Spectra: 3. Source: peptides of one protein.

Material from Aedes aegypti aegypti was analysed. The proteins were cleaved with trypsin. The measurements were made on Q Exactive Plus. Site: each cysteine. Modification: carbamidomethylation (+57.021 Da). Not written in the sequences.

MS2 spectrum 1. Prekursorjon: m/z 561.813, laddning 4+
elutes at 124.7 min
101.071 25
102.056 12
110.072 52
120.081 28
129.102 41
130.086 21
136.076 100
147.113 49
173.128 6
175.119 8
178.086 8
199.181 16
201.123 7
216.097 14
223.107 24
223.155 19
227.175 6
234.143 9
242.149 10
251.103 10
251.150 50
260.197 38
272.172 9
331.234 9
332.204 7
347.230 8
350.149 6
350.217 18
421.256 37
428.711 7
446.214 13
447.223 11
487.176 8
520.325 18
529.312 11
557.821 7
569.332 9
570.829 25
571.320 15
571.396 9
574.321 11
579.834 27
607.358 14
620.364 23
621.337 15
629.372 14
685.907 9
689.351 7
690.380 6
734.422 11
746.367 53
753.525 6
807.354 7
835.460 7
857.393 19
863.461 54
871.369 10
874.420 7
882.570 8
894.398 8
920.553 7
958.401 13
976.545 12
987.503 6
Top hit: HLVAVSTVIHTVIQGDQDAIK, 0.99
Ions assigned:
- 746.367: y7
- 110.072: imm. H
- 251.150: b2
- 147.113: y1
- 129.102: y1-18
- 260.197: y2
- 421.256: b4
- 579.834: b11^2
- 570.829: b11-18^2
- 101.071: imm. Q
- 620.364: b12-18^2
- 130.086: y1-17
- 223.155: a2
- 857.393: y8-17
- 520.325: b5
- 350.217: b3
- 629.372: b12^2
- 607.358: b6
- 574.321: y5
- 529.312: b10^2
- 242.149: int IQ
- 331.234: y3
- 685.907: b13^2
- 332.204: b3-18
- 920.553: b9
- 874.420: y8
- 428.711: y8-18^2
- 689.351: y6
- 201.123: int TV
- 987.503: y9
- 173.128: int TV-28

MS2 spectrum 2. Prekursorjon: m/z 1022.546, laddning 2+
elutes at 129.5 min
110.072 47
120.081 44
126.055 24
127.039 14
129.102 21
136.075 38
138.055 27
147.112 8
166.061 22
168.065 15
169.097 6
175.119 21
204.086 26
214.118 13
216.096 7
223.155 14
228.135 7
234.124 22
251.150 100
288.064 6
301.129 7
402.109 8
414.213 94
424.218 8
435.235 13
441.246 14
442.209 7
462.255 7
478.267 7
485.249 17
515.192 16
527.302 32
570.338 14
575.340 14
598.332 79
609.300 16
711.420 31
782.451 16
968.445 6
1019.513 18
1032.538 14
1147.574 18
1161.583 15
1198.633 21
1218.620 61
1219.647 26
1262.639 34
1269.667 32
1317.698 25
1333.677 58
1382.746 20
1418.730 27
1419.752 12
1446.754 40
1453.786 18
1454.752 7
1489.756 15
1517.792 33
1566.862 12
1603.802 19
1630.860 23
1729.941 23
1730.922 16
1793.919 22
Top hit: LHYLAIATEQNELIM(+15.99)LR, 0.99
Ions assigned:
- 251.150: b2
- 414.213: b3
- 598.332: b5
- 1333.677: y11
- 110.072: imm. H
- 1446.754: y12
- 136.075: imm. Y
- 1262.639: y10
- 1517.792: y13
- 1269.667: y11-64
- 527.302: b4
- 711.420: b6
- 1630.860: y14
- 1729.941: y15-64
- 1793.919: y15
- 175.119: y1
- 1198.633: y10-64
- 1453.786: y13-64
- 485.249: int HYLA
- 782.451: b7
- 1161.583: y9
- 223.155: a2
- 1032.538: y8
- 570.338: a5
- 435.235: y3
- 301.129: int HY

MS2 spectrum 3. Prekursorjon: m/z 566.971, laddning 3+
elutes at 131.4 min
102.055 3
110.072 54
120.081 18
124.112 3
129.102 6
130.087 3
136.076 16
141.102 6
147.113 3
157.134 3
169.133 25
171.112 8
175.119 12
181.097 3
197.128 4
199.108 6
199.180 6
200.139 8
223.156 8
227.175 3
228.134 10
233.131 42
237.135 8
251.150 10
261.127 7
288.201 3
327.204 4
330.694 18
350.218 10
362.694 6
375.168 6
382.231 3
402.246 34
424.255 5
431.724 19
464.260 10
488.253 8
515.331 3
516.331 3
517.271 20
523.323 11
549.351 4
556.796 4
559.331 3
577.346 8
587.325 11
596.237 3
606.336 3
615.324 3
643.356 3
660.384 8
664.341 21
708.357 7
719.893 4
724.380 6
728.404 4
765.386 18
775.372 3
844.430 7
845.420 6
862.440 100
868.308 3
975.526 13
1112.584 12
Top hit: M(+15.99)INLVHLPTFDNLR, 0.99
Ions assigned:
- 862.440: y7
- 110.072: imm. H
- 233.131: a2
- 402.246: y3
- 664.341: y5
- 517.271: y4
- 431.724: y7^2
- 765.386: y6
- 120.081: imm. F
- 975.526: y8
- 1112.584: y9
- 175.119: y1
- 523.323: b5-64
- 587.325: b5
- 228.134: int IN
- 251.150: int HL
- 350.218: int LVH
- 464.260: int NLVH
- 488.253: b4
- 660.384: b6-64
- 200.139: int IN-28
- 237.135: int VH
- 171.112: int PT-28
- 223.156: int HL-28
- 261.127: b2
- 844.430: y7-18
- 362.694: b6^2
- 199.108: int PT
- 724.380: b6
- 375.168: b3
- 845.420: y7-17
- 424.255: b4-64
- 327.204: int NLV
- 719.893: y12^2
- 197.128: b2-64
- 556.796: y9^2
- 559.331: a5
- 288.201: y2
- 181.097: int PT-18
- 606.336: y10^2

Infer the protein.
AAEL008829-PA (AaeL_AAEL008829, A0A1S4FKP5).